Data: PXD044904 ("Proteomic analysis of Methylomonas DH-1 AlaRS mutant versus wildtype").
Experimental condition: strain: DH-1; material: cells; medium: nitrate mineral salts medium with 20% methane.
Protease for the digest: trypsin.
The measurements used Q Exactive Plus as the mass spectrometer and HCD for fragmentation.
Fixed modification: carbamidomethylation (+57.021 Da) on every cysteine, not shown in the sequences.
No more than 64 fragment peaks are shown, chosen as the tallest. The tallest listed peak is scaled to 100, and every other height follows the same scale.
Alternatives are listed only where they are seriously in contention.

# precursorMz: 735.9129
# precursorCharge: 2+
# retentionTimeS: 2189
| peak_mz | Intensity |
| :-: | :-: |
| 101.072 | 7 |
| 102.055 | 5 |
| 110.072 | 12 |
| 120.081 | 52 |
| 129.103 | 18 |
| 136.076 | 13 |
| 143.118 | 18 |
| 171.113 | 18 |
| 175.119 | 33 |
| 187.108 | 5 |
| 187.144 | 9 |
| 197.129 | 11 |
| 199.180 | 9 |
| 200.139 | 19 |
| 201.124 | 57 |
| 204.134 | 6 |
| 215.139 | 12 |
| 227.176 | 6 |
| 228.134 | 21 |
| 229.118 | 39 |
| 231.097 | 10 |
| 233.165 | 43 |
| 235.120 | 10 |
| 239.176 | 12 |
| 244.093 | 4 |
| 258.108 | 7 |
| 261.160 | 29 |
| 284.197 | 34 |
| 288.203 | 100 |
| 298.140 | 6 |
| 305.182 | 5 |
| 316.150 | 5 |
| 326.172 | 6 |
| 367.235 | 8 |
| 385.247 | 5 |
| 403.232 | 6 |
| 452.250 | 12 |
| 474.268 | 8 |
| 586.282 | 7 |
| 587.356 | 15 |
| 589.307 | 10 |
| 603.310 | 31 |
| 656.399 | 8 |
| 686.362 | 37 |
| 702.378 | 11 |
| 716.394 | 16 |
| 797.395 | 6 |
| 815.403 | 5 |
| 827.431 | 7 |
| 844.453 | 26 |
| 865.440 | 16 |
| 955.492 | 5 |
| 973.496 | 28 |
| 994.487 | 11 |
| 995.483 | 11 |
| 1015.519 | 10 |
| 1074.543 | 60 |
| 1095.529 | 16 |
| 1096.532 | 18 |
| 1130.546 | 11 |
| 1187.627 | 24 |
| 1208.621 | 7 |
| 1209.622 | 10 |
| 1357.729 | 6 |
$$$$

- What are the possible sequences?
  IGILTEQELADIR (0.99)

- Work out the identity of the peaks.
  y1 (175.119) | y2 (288.203) | y3 (403.232) | y4 (474.268) | y5 (587.356) | y6 (716.394) | y7 (844.453) | y8 (973.496) | y9 (1074.543) | y10 (1187.627) | y12 (1357.729) | b2 (171.113) | b3 (284.197) | y7-NH3 (827.431) | y8-H2O (955.492) | a2 (143.118) | int(GILT) (385.247) | imm(Q) (101.072) | imm(E) (102.055)